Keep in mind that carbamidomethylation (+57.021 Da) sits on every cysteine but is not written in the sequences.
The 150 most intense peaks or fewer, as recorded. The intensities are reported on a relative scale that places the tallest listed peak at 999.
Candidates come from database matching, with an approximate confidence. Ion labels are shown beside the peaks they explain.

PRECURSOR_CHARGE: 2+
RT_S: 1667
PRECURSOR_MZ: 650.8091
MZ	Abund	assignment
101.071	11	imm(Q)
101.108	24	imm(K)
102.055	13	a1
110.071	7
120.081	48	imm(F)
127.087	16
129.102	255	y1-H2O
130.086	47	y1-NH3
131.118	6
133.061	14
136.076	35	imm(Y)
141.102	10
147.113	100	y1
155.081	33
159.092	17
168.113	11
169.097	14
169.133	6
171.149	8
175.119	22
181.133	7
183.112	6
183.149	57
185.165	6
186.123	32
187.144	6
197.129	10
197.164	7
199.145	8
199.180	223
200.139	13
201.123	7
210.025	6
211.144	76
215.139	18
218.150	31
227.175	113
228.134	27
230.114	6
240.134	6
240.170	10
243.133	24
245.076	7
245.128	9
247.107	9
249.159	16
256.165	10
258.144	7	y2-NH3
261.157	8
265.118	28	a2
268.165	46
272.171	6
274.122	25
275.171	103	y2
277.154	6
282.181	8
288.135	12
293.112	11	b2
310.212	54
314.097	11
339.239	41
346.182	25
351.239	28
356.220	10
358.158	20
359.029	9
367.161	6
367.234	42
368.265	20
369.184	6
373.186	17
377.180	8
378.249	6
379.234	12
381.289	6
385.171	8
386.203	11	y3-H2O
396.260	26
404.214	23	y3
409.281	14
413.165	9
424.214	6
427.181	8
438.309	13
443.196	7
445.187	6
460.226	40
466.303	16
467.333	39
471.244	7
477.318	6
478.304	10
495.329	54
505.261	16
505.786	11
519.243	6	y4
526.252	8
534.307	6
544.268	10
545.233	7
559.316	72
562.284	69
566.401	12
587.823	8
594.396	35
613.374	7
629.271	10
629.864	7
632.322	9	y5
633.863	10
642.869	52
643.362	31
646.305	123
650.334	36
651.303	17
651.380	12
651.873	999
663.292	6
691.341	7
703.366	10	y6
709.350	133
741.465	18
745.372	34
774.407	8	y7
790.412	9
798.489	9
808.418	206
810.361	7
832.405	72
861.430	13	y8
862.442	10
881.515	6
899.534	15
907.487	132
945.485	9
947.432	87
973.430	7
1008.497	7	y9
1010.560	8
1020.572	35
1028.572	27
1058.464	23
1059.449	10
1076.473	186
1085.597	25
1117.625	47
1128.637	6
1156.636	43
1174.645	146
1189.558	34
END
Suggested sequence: EYFSAALDEQK
Confidence: 90%
Modified residues: none
Elemental formula: C58H85N13O21
Calculated monoisotopic mass: 1299.5983 Da
Error: +4.1 ppm
Explained intensity: 15%
From protein: Sterol 14-demethylase (CYP51G1, Q9SAA9)
Residues: 309-319
Observed mass: 1299.604 Da

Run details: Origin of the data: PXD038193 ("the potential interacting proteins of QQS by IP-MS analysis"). Sample species: Arabidopsis thaliana. Recorded for this sample: material: anthers; time: flower stage 12-15; genotype: QQS overexpression (35S:QQS-GFP); extract: anti-GFP immunoprecipitation. Digestion enzyme: trypsin. Recorded with HCD fragmentation (instrument: LTQ).